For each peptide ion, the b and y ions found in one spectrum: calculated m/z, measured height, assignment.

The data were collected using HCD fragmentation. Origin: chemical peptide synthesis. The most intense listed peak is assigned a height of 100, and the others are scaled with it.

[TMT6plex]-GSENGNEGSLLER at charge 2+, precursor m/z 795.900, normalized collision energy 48
175.12 100.00 y1
287.19 32.01 b1
304.16 12.00 y2
374.22 32.01 b2
417.25 8.00 y3
503.27 34.01 b3
530.33 4.00 y4
617.31 21.00 b4
788.37 18.01 b6
803.43 2.00 y7
917.42 6.00 b7
974.44 8.00 b8
1061.47 4.00 b9
1088.53 1.00 y10

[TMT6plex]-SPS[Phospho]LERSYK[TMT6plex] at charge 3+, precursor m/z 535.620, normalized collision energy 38
270.17 7.00 y2²⁺
313.69 4.00 y3²⁺
317.20 73.00 b1
376.28 81.98 y1
391.74 100.00 y4²⁺
414.26 3.00 b2
456.26 12.00 y5²⁺
490.24 2.00 b6²⁺
512.80 52.00 y6²⁺
539.34 56.01 y2
626.37 75.98 y3

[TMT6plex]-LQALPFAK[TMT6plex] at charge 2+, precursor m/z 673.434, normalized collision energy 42
343.25 46.00 b1
346.22 1.00 y4²⁺
376.28 29.00 y1
447.31 27.00 y2
471.31 74.02 b2
542.35 91.02 b3
594.38 11.00 y3
655.43 49.00 b4
691.43 100.00 y4
752.49 2.00 b5
804.52 13.00 y5
875.56 7.00 y6
899.56 4.00 b6
970.59 3.00 b7
1003.61 5.00 y7

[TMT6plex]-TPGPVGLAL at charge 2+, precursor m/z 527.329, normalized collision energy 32
132.10 9.00 y1
203.14 23.00 y2
331.22 9.00 b1
485.29 22.00 b3
681.41 16.00 b5
738.43 100.00 b6
851.52 23.00 b7
922.56 5.00 b8

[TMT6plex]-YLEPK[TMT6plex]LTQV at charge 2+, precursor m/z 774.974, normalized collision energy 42
246.14 2.00 y2
347.19 2.00 y3
393.23 100.00 b1
457.80 7.00 y6²⁺
506.32 52.00 b2
545.34 30.00 b5²⁺
601.88 14.00 b6²⁺
635.36 91.99 b3
652.40 12.00 b7²⁺
716.43 6.00 b8²⁺
732.41 5.00 b4
817.53 5.00 y5
914.59 49.00 y6
1043.63 6.00 y7
1089.67 2.00 b5
1156.71 5.00 y8

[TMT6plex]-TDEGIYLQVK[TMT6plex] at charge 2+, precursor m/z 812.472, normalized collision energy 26
376.28 100.00 y1
446.24 89.99 b2
475.34 37.01 y2
575.29 18.01 b3
603.40 16.00 y3
716.49 27.00 y4
745.39 62.99 b5
879.55 58.01 y5
908.46 34.01 b6
1021.54 18.99 b7
1049.66 47.00 y7
1149.60 34.01 b8
1178.70 89.01 y8
1248.67 62.99 b9

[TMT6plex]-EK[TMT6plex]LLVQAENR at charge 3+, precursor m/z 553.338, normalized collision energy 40
175.12 62.01 y1
289.16 91.99 y2
358.74 37.99 b2²⁺
359.21 18.99 b1
415.28 64.99 b3²⁺
418.20 5.00 y3
471.82 100.00 b4²⁺
489.24 15.00 y4
521.36 62.99 b5²⁺
585.39 66.02 b6²⁺
617.30 18.99 y5
620.91 22.00 b7²⁺
650.40 13.00 y9²⁺
685.43 15.00 b8²⁺
716.37 24.00 y6
742.45 12.00 b9²⁺
829.45 13.00 y7
942.54 9.00 y8
1041.71 4.00 b5
1169.77 1.00 b6

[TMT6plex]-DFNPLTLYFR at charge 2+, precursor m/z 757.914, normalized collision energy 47
175.12 38.99 y1
322.19 8.00 y2
345.20 64.01 b1
485.25 7.00 y3
492.27 26.00 b2
598.33 5.00 y4
606.31 100.00 b3
699.38 4.00 y5
703.36 11.00 b4
812.47 2.00 y6
816.45 8.00 b5
909.52 7.00 y7
917.49 4.00 b6
1023.56 1.00 y8
1170.63 5.00 y9

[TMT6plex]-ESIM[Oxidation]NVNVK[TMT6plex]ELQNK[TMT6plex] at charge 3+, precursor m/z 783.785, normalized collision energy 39
359.21 100.00 b1
376.28 77.00 y1
446.24 93.99 b2
490.32 56.01 y2
559.33 64.01 b3
609.38 33.01 y6²⁺
618.38 52.98 y3
658.92 22.00 y7²⁺
706.36 11.00 b4
715.94 30.00 y8²⁺
731.46 50.00 y4
745.43 7.00 b9²⁺
765.47 15.00 y9²⁺
809.95 6.00 b10²⁺
820.41 7.00 b5
822.50 18.01 y10²⁺
860.50 49.00 y5
919.48 5.00 b6
987.54 6.00 b13²⁺
1033.52 4.00 b7
1217.76 15.00 y6
1430.87 5.00 y8

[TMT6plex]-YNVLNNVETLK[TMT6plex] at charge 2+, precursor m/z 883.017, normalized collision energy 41
376.28 58.98 y1
393.23 43.99 b1
489.36 22.00 y2
507.28 100.00 b2
590.41 29.00 y3
606.34 54.98 b3
719.45 49.00 y4
818.52 11.00 y5
833.47 28.00 b5
932.56 8.00 y6
947.51 26.00 b6
1046.60 20.00 y7
1159.69 8.00 y8
1175.63 8.00 b8
1276.67 4.00 b9
1372.80 3.00 y10
1389.76 1.00 b10

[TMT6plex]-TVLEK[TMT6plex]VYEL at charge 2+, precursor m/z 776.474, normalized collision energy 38
331.22 83.98 b1
430.29 83.98 b2
515.34 96.00 b5²⁺
543.37 47.00 b3
564.87 99.02 b6²⁺
646.40 87.99 b7²⁺
672.41 60.99 b4
710.93 100.00 b8²⁺
880.53 34.01 y5
1009.58 37.01 y6
1122.66 34.01 y7
1221.73 18.99 y8

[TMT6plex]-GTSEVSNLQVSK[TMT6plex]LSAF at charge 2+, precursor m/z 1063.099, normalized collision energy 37
166.09 1.00 y1
237.12 1.00 y2
287.19 21.00 b1
388.24 23.00 b2
475.27 23.00 b3
604.31 100.00 b4
703.38 48.00 b5
790.41 23.00 b6
794.50 17.00 y5
844.98 66.02 b12²⁺
881.53 39.99 y6
901.52 34.01 b13²⁺
904.46 40.99 b7
945.04 29.00 b14²⁺
980.60 29.00 y7
1017.54 28.00 b8
1108.66 13.00 y8
1145.60 35.01 b9
1221.74 6.00 y9
1244.67 16.00 b10
1331.70 7.00 b11
1335.78 4.00 y10
1422.82 7.00 y11
1521.88 4.00 y12

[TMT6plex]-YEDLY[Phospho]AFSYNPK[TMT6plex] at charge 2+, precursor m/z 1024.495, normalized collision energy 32
376.28 10.00 y1
393.23 16.00 b1
473.33 100.00 y2
522.28 18.01 b2
587.37 20.00 y3
637.30 49.00 b3
750.39 17.00 b4
837.47 15.00 y5
993.42 13.00 b5
1055.57 10.00 y7
1064.45 12.00 b6
1211.52 11.00 b7
1298.60 6.00 y8
1411.69 9.00 y9
1461.62 2.00 b9
1526.71 4.00 y10
1575.66 16.00 b10
1655.76 2.00 y11